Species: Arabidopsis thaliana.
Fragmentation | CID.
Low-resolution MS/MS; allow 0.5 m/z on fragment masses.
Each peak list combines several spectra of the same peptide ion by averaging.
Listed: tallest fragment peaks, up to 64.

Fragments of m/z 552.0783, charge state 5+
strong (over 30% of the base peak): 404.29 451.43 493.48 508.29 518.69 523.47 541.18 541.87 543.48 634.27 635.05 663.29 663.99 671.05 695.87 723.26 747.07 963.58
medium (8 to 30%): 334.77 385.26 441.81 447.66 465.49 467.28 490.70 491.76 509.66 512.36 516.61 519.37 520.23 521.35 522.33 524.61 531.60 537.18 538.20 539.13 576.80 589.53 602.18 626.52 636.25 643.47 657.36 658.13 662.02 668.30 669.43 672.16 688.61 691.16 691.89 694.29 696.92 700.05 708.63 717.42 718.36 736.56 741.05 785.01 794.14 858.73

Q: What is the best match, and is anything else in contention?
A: (+304.21)-TIASPGHGIMAMDESNATC(+57.02)GK(+304.21) [firm]

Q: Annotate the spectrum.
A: 671.05 -> b11++; 508.29 -> y2; 451.43 -> y1; 723.26 -> y18+++; 963.58 -> y15++; 668.30 -> y3; 736.56 -> b12++; 794.14 -> b13++; 519.37 -> b2; 643.47 -> y9++; 858.73 -> b14++; 669.43 -> y3 iso1

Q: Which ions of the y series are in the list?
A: y1, y2, y3, y9, y15 and y18.

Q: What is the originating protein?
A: Fructose-bisphosphate aldolase 1, chloroplastic (FBA1, Q9SJU4), residues 62 to 82.